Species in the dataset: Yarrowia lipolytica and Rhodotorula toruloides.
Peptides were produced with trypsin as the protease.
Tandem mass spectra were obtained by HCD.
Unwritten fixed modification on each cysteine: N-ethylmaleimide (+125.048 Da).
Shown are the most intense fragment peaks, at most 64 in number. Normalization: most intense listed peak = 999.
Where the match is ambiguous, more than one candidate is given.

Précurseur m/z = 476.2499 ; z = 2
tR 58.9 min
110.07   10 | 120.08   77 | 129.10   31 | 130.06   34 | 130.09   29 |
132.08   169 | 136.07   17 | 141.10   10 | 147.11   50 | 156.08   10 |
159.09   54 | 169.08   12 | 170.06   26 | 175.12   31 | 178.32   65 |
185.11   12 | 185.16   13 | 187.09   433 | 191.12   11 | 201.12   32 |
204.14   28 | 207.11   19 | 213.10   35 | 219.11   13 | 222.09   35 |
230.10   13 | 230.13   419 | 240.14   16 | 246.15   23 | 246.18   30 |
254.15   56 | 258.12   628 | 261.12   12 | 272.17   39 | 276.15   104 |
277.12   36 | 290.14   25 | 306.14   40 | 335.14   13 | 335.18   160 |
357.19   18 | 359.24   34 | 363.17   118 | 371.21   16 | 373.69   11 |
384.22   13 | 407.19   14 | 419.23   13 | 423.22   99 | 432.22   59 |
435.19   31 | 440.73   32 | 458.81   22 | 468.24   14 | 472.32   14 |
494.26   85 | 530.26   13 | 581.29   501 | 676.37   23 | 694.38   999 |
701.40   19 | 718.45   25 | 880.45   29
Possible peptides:
- AWISAFEK | 99%
Elemental formula: C46H66N10O12
Monoisotopic mass: 950.4862 Da
Mass error: -1.0 ppm
Matched intensity: 67%
Bond coverage: 7 of 7
Protein match: Prokaryotic-type class I peptide chain release factors domain-containing protein (FGENESH: predicted gene_3.249, A0A0K3CBC7)
Protein's organism: Rhodotorula toruloides
What each peak is:
147.11 → y1
276.15 → y2
423.22 → y3
494.26 → y4
581.29 → y5
694.38 → y6
880.45 → y7
440.73 → y7++
258.12 → b2
371.21 → b3
129.10 → y1-H2O
130.09 → y1-NH3
676.37 → y6-H2O
432.22 → y7-NH3++
230.13 → a2
191.12 → AF-CO internal
201.12 → IS internal
219.11 → AF internal
277.12 → FE internal
306.14 → SAF internal
435.19 → SAFE internal
120.08 → F immonium
159.09 → W immonium